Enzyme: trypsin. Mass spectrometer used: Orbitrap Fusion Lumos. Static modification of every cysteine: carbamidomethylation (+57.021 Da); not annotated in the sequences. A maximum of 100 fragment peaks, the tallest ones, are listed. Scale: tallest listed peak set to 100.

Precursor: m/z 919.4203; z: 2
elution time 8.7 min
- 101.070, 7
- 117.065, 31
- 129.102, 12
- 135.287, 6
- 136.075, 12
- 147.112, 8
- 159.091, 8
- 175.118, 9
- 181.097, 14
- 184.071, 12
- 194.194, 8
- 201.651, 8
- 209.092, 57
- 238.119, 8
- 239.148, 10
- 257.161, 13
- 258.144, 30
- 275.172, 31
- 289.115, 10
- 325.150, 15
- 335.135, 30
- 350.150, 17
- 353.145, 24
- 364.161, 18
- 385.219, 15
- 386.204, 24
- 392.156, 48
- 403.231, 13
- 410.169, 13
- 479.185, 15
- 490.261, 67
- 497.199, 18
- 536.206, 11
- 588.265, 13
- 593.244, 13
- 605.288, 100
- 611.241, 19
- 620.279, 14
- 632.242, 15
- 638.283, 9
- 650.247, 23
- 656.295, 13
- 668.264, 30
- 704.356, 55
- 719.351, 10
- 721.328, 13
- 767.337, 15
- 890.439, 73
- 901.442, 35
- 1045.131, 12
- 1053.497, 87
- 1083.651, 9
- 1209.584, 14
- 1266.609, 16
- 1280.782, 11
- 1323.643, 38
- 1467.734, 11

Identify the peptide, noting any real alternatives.
EPGSGSGGGVYWVDSQQK
How sure: 99%

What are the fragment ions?
147.112 (y1), 275.172 (y2), 403.231 (y3), 490.261 (y4), 605.288 (y5), 704.356 (y6), 890.439 (y7), 1053.497 (y8), 1209.584 (y10), 1266.609 (y11), 1323.643 (y12), 129.102 (y1-H2O), 257.161 (y2-H2O), 258.144 (y2-NH3), 385.219 (y3-H2O), 386.204 (y3-NH3), 588.265 (y5-NH3), 209.092 (b2-H2O), 353.145 (b4-H2O), 410.169 (b5-H2O), 497.199 (b6-H2O), 611.241 (b8-H2O), 668.264 (b9-H2O), 767.337 (b10-H2O), 289.115 (int(GSGS)), 350.150 (int(YW)), 101.070 (immonium Q), 136.075 (immonium Y), 159.091 (immonium W)

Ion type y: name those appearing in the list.
y1, y2, y3, y4, y5, y6, y7, y8, y10, y11 and y12.

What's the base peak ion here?
m/z: 605.288 | Ion: y5 | Description: the last 5 residues (DSQQK), charge 1+

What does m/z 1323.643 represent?
The m/z 1323.643 peak is y12, meaning the last 12 residues (GGGVYWVDSQQK), charge 1+.